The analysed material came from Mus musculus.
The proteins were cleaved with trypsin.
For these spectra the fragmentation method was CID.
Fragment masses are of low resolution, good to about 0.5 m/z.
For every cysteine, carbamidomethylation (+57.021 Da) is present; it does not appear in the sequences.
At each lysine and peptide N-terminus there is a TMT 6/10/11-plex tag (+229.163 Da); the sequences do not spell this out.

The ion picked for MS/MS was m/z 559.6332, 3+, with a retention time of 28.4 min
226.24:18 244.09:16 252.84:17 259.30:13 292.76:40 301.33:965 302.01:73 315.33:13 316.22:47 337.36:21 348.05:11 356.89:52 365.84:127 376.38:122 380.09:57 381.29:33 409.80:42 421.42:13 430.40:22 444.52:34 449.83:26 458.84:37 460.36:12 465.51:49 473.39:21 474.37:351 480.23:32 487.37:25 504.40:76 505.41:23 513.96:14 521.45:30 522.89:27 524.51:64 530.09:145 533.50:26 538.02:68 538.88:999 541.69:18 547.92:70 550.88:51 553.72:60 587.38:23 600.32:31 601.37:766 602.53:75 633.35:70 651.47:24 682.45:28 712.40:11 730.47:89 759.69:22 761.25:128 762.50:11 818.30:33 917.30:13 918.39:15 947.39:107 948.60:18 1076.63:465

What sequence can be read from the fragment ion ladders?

The precursor at m/z 559.6332, charge 3+, has a neutral mass of 1675.878 Da.

Reading from the C-terminal end, the y series starts at water plus a proton (19.018):
y1 376.38: +357.36 = K(+229.16)
y2 504.40: +128.02 = Q
y3 601.37: +96.97 = P
y4 730.47: +129.10 = E
Interval from the last y ion to the full peptide (MH+): 946.42 = a gap, left open

In the b series, reading runs from the N-terminus and begins at a proton (1.007):
b(n) 633.35: +632.34 = a gap, left open
b(n) 761.25: +127.90 = Q
b(n) 818.30: +57.05 = G
b(n) 947.39: +129.09 = E
b(n) 1076.63: +129.24 = E
Between the last b ion and the whole peptide (MH+ - H2O): 582.24 = a gap, left open

Together the steps give [gap 632.34]QGEEPQK, with each open stretch written as its mass.

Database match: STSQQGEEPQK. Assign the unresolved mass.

Gap 632.34 -> [TMT6plex]-STSQ (632.333)
The peptide's calculated mass is 1675.878 Da.

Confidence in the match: confident
Peak assignments: 376.38: y1; 504.40: y2; 601.37: y3; 301.33: y3++; 730.47: y4; 365.84: y4++; 430.40: y5++; 458.84: y6++; 522.89: y7++; 633.35: b4; 761.25: b5; 818.30: b6; 409.80: b6++; 947.39: b7; 474.37: b7++; 1076.63: b8; 538.88: b8++; 651.47: b10++; 530.09: b8-H2O++; 602.53: y3 13C